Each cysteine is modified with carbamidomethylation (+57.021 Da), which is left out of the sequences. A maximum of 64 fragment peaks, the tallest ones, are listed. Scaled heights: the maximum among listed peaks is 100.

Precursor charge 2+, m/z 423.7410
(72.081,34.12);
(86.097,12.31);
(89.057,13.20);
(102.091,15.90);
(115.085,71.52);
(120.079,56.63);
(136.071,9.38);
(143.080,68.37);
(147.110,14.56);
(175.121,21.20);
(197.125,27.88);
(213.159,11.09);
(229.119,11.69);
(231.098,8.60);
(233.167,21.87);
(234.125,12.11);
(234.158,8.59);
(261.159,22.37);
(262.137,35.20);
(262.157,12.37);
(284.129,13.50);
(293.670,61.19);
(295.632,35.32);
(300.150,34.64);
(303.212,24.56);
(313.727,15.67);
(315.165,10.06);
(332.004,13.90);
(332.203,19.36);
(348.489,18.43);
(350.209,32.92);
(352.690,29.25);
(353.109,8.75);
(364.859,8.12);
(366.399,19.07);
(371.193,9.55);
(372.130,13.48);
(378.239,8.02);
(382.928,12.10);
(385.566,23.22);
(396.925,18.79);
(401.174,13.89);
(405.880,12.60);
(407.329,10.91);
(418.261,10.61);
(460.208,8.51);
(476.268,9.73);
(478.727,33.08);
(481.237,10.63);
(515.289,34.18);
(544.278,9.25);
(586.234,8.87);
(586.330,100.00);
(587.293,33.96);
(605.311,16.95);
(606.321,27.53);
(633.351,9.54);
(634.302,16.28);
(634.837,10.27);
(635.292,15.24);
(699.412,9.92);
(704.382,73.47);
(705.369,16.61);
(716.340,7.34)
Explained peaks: 586.33 y5, 293.67 y5++, 120.08 imm. F, 515.29 y4, 350.21 y6++, 303.21 y2, 261.16 b2, 233.17 a2, 175.12 y1, 332.20 b3, 86.10 imm. L/I, 699.41 y6, 544.28 b5
Possible identities: {"FLAPDKR": "90%"}
Chemical formula: C39H63N11O10 | Precursor mass error: -10.0 ppm | Intensity explained: 30% | Bonds covered: 5 of 6 | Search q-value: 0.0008 | From protein: Pectate lyase (L484_018936, W9RSL5) | Residues: 327-333 | Neutral mass: 845.467 Da | Residues whose order the peaks leave open: P4-D5

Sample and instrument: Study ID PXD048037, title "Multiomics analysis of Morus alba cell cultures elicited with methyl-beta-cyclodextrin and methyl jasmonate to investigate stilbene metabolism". Species: Morus alba. The proteins were cleaved with trypsin. The mass spectrometer used was 6550 iFunnel Q-TOF LC/MS, with CID as the fragmentation method.